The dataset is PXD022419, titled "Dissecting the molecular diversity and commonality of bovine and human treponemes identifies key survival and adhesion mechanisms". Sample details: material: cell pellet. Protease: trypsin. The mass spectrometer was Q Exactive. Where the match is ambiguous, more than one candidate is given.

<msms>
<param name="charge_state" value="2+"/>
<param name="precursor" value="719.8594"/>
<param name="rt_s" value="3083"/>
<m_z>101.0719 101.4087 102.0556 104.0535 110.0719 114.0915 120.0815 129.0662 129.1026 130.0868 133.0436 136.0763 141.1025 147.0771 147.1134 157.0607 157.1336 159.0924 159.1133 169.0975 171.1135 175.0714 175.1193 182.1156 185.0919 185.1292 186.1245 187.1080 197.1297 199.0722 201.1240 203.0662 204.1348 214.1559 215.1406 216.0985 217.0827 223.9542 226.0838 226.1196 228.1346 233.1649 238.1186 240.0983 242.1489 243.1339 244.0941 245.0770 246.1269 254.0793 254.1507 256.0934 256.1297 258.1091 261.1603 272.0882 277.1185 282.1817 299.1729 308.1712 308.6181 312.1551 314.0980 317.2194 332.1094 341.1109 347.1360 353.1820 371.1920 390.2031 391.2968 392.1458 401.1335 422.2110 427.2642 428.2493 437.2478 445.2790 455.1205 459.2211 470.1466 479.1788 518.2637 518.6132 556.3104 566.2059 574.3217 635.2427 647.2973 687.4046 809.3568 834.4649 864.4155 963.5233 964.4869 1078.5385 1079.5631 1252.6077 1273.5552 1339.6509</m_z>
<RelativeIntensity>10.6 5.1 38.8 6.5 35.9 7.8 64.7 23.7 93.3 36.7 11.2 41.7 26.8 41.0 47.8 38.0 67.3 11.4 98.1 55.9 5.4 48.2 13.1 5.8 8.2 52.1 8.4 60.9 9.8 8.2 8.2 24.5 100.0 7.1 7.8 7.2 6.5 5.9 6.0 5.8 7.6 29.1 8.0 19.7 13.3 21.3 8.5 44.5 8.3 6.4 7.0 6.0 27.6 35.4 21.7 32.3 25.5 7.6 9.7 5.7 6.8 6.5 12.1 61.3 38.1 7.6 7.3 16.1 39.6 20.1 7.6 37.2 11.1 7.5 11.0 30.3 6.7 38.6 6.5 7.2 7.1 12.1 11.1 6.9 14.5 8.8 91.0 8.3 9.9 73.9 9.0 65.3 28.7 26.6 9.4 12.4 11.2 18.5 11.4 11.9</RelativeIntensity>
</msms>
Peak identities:
101.0719,imm. Q
102.0556,imm. E
120.0815,imm. F
129.1026,y(1)-H2O
130.0868,y(1)-NH3
147.0771,internal SS-CO
147.1134,y(1)
157.0607,internal SS-H2O
159.1133,a(2)
169.0975,b(2)-H2O
171.1135,internal LG
175.0714,internal SS
186.1245,y(2)-H2O
187.1080,b(2)
203.0662,internal SD
204.1348,y(2)
214.1559,internal QL-CO
215.1406,internal IE-CO
217.0827,internal DE-CO
233.1649,internal FI-CO
240.0983,internal EQ-H2O
242.1489,internal QL
243.1339,internal IE
245.0770,internal DE
256.1297,b(3)-H2O
258.1091,internal EQ
261.1603,internal FI
277.1185,internal EF
299.1729,internal QLG
314.0980,internal SDE-H2O
317.2194,y(3)
332.1094,internal SDE
353.1820,internal IEQ-H2O
371.1920,internal IEQ
390.2031,internal EFI
392.1458,internal DEF
427.2642,y(4)-H2O
428.2493,y(4)-NH3
445.2790,y(4)
479.1788,internal SDEF
518.2637,internal FIEQ
556.3104,y(5)-H2O
574.3217,y(5)
687.4046,y(6)
963.5233,y(8)
1078.5385,y(9)
1252.6077,y(11)
1339.6509,y(12)
Proposed peptide: VSSSDEFIEQLGK (0.99)
PTMs: none
Molecular formula: C62H99N15O24
Error: +3.8 ppm
Backbone bonds with an ion: 10 of 12
Neutral mass: 1437.704 Da